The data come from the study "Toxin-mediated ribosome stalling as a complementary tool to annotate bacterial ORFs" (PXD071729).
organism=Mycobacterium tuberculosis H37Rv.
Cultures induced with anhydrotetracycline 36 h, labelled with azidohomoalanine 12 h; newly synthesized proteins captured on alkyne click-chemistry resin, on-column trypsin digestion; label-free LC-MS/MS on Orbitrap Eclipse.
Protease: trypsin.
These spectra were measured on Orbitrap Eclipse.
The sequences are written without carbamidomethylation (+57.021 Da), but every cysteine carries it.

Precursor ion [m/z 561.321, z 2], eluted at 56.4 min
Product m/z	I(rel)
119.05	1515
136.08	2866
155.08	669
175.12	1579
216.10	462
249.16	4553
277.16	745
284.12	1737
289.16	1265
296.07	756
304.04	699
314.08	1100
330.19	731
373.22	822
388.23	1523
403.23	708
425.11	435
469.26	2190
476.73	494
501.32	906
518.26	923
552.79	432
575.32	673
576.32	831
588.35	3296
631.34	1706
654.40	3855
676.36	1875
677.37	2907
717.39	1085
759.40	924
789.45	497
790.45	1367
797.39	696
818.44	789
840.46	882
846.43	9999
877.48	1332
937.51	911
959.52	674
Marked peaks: y1 (175.12), y3 (373.22), y9^2 (469.26), y6 (654.40), y8 (840.46), y9 (937.51)
Top candidate: LAPGEPAIPTR (0.99)
PTMs: none | Molecular formula: C50H84N14O15 | Theoretical neutral mass: 1120.6241 Da | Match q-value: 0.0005 | From protein: Nicotinate phosphoribosyltransferase pncB1 (pncB1, P9WJI9)
Likely co-fragmented peptide: YISQIDVER/2 at m/z 561.79, with b2 (277.16), y3 (403.23), y4 (518.26), y5 (631.34), y6 (759.40), y7 (846.43), y8 (959.52)